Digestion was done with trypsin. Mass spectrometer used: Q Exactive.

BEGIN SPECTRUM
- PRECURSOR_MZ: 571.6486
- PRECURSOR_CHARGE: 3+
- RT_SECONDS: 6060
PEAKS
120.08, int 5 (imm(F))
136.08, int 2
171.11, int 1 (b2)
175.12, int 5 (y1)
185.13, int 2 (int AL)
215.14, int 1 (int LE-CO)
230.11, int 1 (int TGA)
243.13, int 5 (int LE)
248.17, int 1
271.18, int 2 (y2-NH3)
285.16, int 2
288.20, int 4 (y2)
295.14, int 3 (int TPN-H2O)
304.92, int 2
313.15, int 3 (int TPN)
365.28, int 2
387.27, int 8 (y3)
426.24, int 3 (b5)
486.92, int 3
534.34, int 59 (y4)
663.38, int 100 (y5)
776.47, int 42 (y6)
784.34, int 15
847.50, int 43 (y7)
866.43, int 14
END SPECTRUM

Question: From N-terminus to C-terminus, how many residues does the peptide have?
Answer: Number of residues: 17.

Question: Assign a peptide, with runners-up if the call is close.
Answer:
#1 LGGPTPNTGAALEFVLR (confidence 99%)